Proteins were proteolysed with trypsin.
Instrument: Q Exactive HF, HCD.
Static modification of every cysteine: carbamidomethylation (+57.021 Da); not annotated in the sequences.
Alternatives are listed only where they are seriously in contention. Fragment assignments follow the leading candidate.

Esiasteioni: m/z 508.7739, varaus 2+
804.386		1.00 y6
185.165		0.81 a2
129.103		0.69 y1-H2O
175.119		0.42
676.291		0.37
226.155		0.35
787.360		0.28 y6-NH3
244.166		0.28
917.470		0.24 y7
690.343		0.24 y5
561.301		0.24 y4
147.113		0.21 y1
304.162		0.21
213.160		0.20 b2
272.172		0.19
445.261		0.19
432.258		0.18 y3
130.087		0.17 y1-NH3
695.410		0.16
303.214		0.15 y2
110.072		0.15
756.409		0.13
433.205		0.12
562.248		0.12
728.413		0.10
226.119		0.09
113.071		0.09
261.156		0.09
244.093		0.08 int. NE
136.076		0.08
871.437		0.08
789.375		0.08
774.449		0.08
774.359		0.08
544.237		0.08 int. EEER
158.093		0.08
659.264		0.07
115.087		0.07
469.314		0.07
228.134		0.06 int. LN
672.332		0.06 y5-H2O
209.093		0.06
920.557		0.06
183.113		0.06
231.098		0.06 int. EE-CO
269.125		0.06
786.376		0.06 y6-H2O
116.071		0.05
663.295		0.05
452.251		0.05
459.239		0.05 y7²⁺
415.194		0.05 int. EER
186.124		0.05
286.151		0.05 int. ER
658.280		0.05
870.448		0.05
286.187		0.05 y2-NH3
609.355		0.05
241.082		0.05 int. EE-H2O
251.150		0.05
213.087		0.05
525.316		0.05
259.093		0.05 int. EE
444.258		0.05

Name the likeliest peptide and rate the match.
{"VLNEEERK": "99%"}

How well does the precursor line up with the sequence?
Compared with the calculated m/z (508.7722), the error amounts to +3.4 ppm.

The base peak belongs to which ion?
mz=804.386; ion=y6; description=the last 6 residues (NEEERK), charge 1+